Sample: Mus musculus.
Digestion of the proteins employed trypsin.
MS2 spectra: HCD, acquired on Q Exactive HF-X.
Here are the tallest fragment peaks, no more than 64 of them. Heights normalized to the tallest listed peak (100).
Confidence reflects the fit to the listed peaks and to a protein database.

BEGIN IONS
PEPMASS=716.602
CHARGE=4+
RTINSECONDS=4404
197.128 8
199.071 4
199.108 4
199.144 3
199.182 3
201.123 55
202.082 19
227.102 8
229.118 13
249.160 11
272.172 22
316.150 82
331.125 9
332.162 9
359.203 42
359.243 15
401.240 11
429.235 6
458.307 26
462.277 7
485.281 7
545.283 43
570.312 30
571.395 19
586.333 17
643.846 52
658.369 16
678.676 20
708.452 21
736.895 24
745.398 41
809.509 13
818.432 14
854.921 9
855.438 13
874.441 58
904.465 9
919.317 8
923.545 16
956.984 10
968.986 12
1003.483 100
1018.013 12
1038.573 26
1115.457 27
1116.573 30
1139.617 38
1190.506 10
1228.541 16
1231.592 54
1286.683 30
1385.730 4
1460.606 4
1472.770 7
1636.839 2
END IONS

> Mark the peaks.
mz,ion
359.243,y3
458.307,y4
571.395,y5
708.452,y6
809.509,y7
923.545,y8
462.277,y8²⁺
1038.573,y9
1139.617,y10
570.312,y10²⁺
1286.683,y11
643.846,y11²⁺
1472.770,y13
736.895,y13²⁺
818.432,y14²⁺
202.082,b2
331.125,b3
1115.457,b10
1228.541,b11
1460.606,b13-H2O

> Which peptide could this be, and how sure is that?
NSEGQYHCPVLYSVFTDNTHIVAIR
Estimated confidence: 99%
Runners-up: none found

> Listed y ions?
y3, y4, y5, y6, y7, y8, y9, y10, y11, y13 and y14.

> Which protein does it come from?
RING-type E3 ubiquitin-protein ligase PPIL2 (Ppil2, Q9D787), residues 96 to 120.